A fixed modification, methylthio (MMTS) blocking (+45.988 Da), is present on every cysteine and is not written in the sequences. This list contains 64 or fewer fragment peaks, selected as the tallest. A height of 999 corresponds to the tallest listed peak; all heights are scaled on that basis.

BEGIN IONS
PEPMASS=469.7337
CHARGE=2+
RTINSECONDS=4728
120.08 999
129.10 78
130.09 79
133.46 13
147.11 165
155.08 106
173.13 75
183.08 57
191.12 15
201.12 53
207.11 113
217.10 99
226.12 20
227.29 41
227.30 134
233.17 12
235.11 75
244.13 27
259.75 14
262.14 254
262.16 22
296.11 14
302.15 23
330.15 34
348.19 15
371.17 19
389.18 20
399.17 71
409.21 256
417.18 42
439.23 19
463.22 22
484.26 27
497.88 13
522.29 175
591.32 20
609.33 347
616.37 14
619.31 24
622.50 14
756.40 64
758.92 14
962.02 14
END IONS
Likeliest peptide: [Glu->pyro-Glu]-EAFSLFDK - 0.75
Ion assignments:
  120.08 imm F
  129.10 y(1)-18
  130.09 y(1)-17
  147.11 y(1)
  155.08 a(2)
  173.13 int(SL-28)
  183.08 b(2)
  201.12 int(SL)
  207.11 int(FS-28)
  217.10 int(FS-18)
  235.11 int(FS)
  244.13 y(2)-18
  262.14 y(2)
  302.15 a(3)
  330.15 b(3)
  348.19 int(FSL)
  389.18 a(4)
  399.17 b(4)-18
  409.21 y(3)
  417.18 b(4)
  463.22 int(SLFD)
  522.29 y(4)
  591.32 y(5)-18
  609.33 y(5)
  756.40 y(6)

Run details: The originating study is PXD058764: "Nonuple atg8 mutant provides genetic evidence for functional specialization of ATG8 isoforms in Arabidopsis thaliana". In terms of species, the sample is from Arabidopsis thaliana. Recorded for this sample: strain: Col-0; material: seedlings, 7-day-old; extract: streptavidin pull-down of biotinylated proteins, on-bead trypsin digest. Enzyme: trypsin. Fragment spectra were generated by HCD and measured on Orbitrap Exploris 480.